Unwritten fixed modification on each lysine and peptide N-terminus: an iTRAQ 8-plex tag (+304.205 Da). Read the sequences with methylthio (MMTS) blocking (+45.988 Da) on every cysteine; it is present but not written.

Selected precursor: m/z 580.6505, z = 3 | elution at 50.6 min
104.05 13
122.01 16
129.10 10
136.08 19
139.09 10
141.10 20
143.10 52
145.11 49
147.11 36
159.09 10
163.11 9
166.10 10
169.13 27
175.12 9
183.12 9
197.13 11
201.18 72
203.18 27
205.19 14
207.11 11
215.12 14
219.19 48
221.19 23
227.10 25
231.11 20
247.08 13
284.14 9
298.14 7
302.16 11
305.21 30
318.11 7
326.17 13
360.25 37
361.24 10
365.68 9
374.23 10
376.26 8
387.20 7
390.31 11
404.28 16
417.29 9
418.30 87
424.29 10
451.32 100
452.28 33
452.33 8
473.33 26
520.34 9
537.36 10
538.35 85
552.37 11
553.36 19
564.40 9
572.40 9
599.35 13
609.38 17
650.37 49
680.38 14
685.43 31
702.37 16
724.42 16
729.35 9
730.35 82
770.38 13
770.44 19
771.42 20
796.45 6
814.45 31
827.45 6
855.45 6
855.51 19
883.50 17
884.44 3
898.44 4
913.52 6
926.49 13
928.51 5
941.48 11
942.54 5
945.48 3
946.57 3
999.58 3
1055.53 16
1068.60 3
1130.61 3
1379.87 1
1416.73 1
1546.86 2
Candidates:
* LYCPVEFSK [99%]
Modifications: only the fixed ones | Calculated monoisotopic mass: 1738.9248 Da | Error: +2.8 ppm | Share of listed intensity explained: 35% | Bond coverage: 8 of 8 | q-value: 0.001 | Species: Homo sapiens | Observed mass: 1738.930 Da
Peak assignments:
  451.32 y(1)
  538.35 y(2)
  685.43 y(3)
  814.45 y(4)
  913.52 y(5)
  387.20 y(7)^3
  418.30 b(1)
  730.35 b(3)
  926.49 b(5)
  1055.53 b(6)
  520.34 y(2)-H2O
  796.45 y(4)-H2O
  553.36 a(2)
  702.37 a(3)
  326.17 internal-PVE
  136.08 imm. Y
  305.21 whole tag

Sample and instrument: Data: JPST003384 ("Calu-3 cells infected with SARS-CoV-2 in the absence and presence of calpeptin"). Organism(s): Homo sapiens. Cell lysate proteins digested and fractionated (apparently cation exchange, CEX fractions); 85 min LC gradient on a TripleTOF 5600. Sample details: strain: Calu-3; material: cells. Protein digestion was performed with trypsin. Run on TripleTOF 5600.